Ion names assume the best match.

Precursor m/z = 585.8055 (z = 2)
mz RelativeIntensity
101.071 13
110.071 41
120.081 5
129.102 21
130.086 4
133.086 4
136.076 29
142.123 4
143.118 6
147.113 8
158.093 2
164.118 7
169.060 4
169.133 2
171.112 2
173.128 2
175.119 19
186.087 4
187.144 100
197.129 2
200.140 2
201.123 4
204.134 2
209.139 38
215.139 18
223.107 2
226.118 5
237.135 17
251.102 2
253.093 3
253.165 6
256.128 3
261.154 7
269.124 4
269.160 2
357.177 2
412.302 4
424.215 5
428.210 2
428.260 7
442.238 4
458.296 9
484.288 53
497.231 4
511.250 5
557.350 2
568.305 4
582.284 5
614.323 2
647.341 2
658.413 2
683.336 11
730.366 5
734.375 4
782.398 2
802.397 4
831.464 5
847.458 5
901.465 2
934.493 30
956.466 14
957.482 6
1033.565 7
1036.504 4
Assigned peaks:
| m/z | ion |
|---|---|
| 129.102 | y1-H2O |
| 130.086 | y1-NH3 |
| 136.076 | Imm-Y |
| 147.113 | y1 |
| 187.144 | a2 |
| 197.129 | b2-H2O |
| 215.139 | b2 |
| 261.154 | y2 |
| 424.215 | y3 |
| 511.250 | y4 |
| 582.284 | y5 |
| 683.336 | y6 |
| 782.398 | y7 |
| 956.466 | y9 |
Best hit: TISSVTASYNK
Probability correct: 99%
PTMs: none; Chemical formula: C50H83N13O19; Calculated monoisotopic mass: 1169.5928 Da; Bond coverage: 8 of 10; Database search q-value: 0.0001; Protein: Leucine--tRNA ligase, mitochondrial (leu-5, P15181); Protein positions: 806-816; Organism: Neurospora crassa; Order not fixed by the main ion series: T1-I2

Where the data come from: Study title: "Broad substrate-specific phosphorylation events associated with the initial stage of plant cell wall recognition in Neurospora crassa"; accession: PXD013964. Source organism: Neurospora crassa. Sample details: strain: FGSC 2489; genotype: wild type; medium: Vogel's salts, pre-grown on 2% sucrose; treatment: glucomannodextrins; dose: 2 mM; time: 2 minute. The digesting enzyme was trypsin. Instrument of acquisition: Q Exactive.